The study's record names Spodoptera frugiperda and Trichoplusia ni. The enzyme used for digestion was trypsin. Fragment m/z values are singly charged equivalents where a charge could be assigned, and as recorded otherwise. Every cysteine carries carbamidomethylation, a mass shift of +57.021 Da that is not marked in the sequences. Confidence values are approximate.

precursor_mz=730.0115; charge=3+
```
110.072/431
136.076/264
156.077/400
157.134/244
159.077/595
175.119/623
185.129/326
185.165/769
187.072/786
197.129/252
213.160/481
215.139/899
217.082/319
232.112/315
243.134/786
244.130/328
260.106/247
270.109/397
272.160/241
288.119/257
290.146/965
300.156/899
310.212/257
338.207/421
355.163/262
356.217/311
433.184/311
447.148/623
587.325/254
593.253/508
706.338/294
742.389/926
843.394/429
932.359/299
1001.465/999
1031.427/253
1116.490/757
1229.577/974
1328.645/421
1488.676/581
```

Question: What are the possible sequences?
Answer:
  DAIASEICVLDGTHITSDDR | 99%

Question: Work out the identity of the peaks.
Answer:
ion	m/z
y1	175.12
y2	290.15
y5	593.25
y6	706.34
y7	843.39
y9	1001.47
y10	1116.49
y11	1229.58
y12	1328.65
y13	1488.68
b2	187.07
b3	300.16
a2	159.08
a3	272.16
int(AI-CO)	157.13
int(AI)	185.13
int(VL-CO)	185.17
int(IT-H2O)	197.13
int(VL)	213.16
int(IT)	215.14
int(SE)	217.08
int(CV-CO)	232.11
int(EI)	243.13
int(CV)	260.11
int(ASE-H2O)	270.11
int(ASE)	288.12
imm. H	110.07

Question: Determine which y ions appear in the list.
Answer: y1, y2, y5, y6, y7, y9, y10, y11, y12 and y13.

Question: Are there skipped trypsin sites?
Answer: No site was missed.

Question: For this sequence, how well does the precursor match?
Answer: The theoretical value, m/z 730.0111, yields a relative error of +0.6 ppm.